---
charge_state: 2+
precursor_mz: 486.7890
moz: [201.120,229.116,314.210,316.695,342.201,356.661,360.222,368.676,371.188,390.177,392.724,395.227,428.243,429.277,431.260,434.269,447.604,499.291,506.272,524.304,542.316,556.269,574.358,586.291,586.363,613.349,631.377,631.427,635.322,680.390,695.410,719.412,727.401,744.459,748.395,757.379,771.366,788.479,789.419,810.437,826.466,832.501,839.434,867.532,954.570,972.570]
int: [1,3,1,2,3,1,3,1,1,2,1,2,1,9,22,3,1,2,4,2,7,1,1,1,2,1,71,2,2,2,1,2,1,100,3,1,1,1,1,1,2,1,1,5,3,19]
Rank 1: DLLK(+72.02)ANVK
Posterior probability: 0.75
Close rivals: -
Measured neutral mass: 971.563 Da
Peak annotations:
  360.222 y3
  431.260 y4
  631.377 y5
  744.459 y6
  429.277 y7^2+
  229.116 b2
  342.201 b3
  542.316 b4
  613.349 b5
  727.401 b6
  826.466 b7
  524.304 b4-H2O
  201.120 a2
  314.210 a3
  972.570 precursor

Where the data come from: Organism(s): Mus musculus. Sample conditions: material: kidney. The protease here was trypsin. MS instrument: timsTOF Pro. Fragment peaks have been charge-reduced to 1+ wherever their charge could be determined.